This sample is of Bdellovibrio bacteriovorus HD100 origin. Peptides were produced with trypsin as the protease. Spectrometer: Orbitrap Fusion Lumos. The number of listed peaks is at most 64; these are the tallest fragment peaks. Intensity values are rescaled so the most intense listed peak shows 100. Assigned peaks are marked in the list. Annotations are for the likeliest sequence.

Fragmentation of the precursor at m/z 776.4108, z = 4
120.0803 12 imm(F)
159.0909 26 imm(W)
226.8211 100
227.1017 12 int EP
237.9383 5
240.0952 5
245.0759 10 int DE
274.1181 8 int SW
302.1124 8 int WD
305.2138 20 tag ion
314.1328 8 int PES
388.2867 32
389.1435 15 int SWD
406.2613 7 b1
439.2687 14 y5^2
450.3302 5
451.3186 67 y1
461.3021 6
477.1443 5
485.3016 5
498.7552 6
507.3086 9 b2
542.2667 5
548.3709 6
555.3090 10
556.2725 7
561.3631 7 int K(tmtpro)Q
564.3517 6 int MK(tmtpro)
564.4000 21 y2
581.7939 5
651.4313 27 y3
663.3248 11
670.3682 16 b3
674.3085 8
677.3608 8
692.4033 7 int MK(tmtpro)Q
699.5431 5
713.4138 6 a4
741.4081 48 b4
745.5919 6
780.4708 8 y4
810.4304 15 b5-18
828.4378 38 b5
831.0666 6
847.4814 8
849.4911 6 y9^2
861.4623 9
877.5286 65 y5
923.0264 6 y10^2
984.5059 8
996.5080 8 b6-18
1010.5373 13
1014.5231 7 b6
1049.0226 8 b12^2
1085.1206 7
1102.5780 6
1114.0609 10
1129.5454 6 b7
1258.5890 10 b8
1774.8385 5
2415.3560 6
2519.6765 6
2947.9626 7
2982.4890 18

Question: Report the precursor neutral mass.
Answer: It comes to 3101.614 Da, via (m/z − 1.00728) × 4.

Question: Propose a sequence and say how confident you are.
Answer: (tmtpro)-TTYASWDEFMK(tmtpro)QEPESIK(tmtpro)
Chance of being right: 0.99
Alternative assignments: nothing close

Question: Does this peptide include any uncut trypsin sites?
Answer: 1 missed, following K11.

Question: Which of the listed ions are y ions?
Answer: y1, y2, y3, y4, y5, y9 and y10.